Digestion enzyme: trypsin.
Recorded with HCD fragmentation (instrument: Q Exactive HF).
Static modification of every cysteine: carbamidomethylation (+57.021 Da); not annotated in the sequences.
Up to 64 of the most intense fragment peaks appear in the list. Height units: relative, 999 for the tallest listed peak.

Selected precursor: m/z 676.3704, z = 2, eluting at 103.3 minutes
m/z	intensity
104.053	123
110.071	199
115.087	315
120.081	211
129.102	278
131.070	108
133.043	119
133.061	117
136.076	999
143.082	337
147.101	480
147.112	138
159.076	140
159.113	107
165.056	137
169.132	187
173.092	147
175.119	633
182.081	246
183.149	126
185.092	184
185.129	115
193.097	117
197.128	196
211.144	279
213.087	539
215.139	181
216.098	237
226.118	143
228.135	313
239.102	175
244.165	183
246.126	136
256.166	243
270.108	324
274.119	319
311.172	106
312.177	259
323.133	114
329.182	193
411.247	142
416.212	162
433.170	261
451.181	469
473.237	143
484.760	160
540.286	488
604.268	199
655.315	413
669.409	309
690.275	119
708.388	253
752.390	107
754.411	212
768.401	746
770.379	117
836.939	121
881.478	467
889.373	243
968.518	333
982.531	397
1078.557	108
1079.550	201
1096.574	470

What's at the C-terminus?
R (arginine).

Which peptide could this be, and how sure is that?
* AALNTLLDEVHR - 0.99

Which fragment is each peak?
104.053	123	unknown
110.071	199	H immonium
115.087	315	a2
120.081	211	unknown
129.102	278	unknown
131.070	108	unknown
133.043	119	unknown
133.061	117	unknown
136.076	999	unknown
143.082	337	b2
147.101	480	unknown
147.112	138	unknown
159.076	140	unknown
159.113	107	unknown
165.056	137	unknown
169.132	187	unknown
173.092	147	unknown
175.119	633	y1
182.081	246	unknown
183.149	126	unknown
185.092	184	unknown
185.129	115	unknown
193.097	117	unknown
197.128	196	unknown
211.144	279	unknown
213.087	539	unknown
215.139	181	unknown
216.098	237	unknown
226.118	143	unknown
228.135	313	unknown
239.102	175	unknown
244.165	183	unknown
246.126	136	unknown
256.166	243	b3
270.108	324	unknown
274.119	319	unknown
311.172	106	internal LNT-H2O
312.177	259	y2
323.133	114	unknown
329.182	193	internal LNT
411.247	142	y3
416.212	162	unknown
433.170	261	unknown
451.181	469	unknown
473.237	143	unknown
484.760	160	unknown
540.286	488	y4
604.268	199	unknown
655.315	413	y5
669.409	309	unknown
690.275	119	unknown
708.388	253	unknown
752.390	107	unknown
754.411	212	unknown
768.401	746	y6
770.379	117	unknown
836.939	121	unknown
881.478	467	y7
889.373	243	unknown
968.518	333	unknown
982.531	397	y8
1078.557	108	y9-H2O
1079.550	201	y9-NH3
1096.574	470	y9